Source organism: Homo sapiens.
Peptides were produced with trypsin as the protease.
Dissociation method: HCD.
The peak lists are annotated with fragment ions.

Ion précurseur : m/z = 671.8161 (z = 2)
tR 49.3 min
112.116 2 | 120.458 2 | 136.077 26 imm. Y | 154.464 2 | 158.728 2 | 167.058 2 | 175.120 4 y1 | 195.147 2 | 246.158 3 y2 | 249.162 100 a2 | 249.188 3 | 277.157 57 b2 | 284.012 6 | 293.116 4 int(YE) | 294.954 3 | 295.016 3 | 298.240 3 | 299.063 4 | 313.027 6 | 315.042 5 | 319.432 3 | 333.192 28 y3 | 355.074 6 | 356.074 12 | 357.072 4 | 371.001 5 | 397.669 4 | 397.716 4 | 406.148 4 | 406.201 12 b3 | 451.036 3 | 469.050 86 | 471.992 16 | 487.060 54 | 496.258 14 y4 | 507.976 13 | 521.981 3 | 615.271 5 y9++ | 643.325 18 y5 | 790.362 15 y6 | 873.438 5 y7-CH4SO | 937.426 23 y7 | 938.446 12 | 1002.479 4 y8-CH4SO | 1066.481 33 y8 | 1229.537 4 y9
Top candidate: LYEFM[Oxidation]FYSAR (prob. 99%)
Chemical formula: C64H87N13O17S
Mass error: +8.4 ppm
Cleavages seen: 9 of 9
Protein: Ciliary-associated calcium-binding coiled-coil protein 1 (CABCOCO1, Q8IVU9)
Location: 79-88
Observed mass: 1341.618 Da
Order taken from the database: none